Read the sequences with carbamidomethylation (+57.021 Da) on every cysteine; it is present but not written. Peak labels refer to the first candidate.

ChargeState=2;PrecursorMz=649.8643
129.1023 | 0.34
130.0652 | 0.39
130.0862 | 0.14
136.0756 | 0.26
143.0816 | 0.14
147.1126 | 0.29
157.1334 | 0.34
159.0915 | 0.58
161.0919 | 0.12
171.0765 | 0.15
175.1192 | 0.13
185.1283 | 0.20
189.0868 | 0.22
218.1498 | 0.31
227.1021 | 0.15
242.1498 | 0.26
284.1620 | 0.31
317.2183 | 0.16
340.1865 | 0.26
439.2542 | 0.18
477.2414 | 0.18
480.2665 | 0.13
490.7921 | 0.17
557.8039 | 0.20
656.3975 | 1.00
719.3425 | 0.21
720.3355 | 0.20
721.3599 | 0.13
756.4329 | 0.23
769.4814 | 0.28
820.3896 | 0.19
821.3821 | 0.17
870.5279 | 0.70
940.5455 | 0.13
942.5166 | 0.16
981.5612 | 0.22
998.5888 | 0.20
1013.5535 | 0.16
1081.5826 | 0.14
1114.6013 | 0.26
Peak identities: 147.11 [y1], 218.15 [y2], 942.52 [y8], 1013.55 [y9], 1114.60 [y10], 557.80 [y10^2], 185.13 [b2], 1081.58 [b10], 129.10 [y1-H2O], 130.09 [y1-NH3], 157.13 [a2], 159.09 [imm W]
Suggested sequence: ALTAADRVPWAK
Probability correct: 85%
Lower-ranked matches: none of these, probability 15%
Mods: none
Error: -0.2 ppm
Explained intensity: 31%
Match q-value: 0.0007
Source protein: Carnitine O-palmitoyltransferase 1, liver isoform (Cpt1a, P97742)
Location: 382-393
Species: Mus musculus
Precursor neutral mass: 1297.714 Da
Residues the ladder does not order: A1-L2, A5-W10

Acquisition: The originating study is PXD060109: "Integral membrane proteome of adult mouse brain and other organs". Sample source (organism): Mus musculus. Conditions of this sample: genotype: wild type; material: kidney; extract: integral membrane fraction (carbonate-extracted); time: adult. The proteins were cleaved with trypsin.